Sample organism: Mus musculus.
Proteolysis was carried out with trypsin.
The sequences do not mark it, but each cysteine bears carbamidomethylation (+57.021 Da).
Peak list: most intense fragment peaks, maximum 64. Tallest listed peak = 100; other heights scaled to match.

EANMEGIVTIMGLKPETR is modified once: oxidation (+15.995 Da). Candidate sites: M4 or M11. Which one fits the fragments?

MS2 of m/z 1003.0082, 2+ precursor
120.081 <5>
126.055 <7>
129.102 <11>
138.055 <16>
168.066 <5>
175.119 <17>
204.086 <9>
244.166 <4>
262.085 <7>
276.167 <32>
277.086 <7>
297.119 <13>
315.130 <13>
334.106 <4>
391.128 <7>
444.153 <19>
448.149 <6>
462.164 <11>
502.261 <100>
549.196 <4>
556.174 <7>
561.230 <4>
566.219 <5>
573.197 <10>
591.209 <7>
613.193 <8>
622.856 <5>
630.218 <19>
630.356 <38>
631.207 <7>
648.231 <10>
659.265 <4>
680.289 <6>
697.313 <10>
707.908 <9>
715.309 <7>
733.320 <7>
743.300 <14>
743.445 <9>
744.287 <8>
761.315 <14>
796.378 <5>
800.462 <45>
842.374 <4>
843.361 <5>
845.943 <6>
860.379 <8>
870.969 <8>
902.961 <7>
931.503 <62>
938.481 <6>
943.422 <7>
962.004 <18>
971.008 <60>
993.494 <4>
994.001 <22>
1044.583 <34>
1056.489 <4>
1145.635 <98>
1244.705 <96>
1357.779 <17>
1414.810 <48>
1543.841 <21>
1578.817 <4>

The modification is assigned to M4: EANM(ox)EGIVTIMGLKPETR. y8+ at 931.503, y10+ at 1145.635 and y11+ at 1244.705 will fit M4 but will not fit M11.

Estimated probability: 0.99
Annotation: {"502.26": "y4+", "1145.64": "y10+", "1244.71": "y11+", "931.50": "y8+", "971.01": "p-CH4SO++", "1414.81": "y13+", "800.46": "y7+", "630.36": "y5+", "1044.58": "y9+", "276.17": "y2+", "994.00": "p-H2O++", "1543.84": "y14+", "444.15": "b4-H2O+", "630.22": "b6-H2O+", "175.12": "y1+", "1357.78": "y12+", "743.30": "b7-H2O+", "761.32": "b7+", "297.12": "b3-H2O+", "315.13": "b3+", "462.16": "b4+", "697.31": "b7-CH4SO+", "648.23": "b6+", "573.20": "b5-H2O+", "707.91": "y13++", "743.45": "y6+", "744.29": "b7-NH3+", "860.38": "b8+", "870.97": "y16-CH4SO++", "733.32": "a7+", "902.96": "y16++", "391.13": "int NM(ox)E", "591.21": "b5+", "277.09": "int M(ox)E", "631.21": "b6-NH3+", "943.42": "b9-H2O+", "262.09": "int NM(ox)", "938.48": "y17++", "448.15": "int NM(ox)EG", "845.94": "y15++", "796.38": "b8-CH4SO+", "843.36": "b8-NH3+", "622.86": "y11++", "334.11": "int M(ox)EG", "842.37": "b8-H2O+", "1056.49": "b10-H2O+"}